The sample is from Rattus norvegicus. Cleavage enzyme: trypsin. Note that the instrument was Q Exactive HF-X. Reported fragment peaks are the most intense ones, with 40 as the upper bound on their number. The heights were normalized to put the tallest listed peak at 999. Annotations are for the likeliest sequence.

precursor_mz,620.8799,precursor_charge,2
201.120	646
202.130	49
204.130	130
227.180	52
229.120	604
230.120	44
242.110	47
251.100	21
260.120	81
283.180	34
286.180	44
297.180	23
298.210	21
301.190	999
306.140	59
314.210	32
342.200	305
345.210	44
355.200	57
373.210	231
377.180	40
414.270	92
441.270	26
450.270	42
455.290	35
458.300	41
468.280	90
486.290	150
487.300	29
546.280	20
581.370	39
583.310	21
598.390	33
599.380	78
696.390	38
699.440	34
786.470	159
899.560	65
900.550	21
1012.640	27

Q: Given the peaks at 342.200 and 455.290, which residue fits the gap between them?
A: The gap equals 113.090 and corresponds to leucine or isoleucine (L/I), which has a residue mass of 113.084.

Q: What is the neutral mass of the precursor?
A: 1239.745 Da, calculated as (m/z − 1.00728) × 2.

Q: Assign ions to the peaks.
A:
y3	301.190
y4	414.270
y6	598.390
y7	699.440
y8	786.470
y9	899.560
y10	1012.640
b2	229.120
b3	342.200
b4	455.290
y6-NH3	581.370
y9-H2O^2	441.270
b7-H2O	696.390
a2	201.120
a3	314.210
int(ALI)	298.210
int(ISTA)	373.210

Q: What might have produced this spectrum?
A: DILISTALIPGK
How sure: very strong, 99%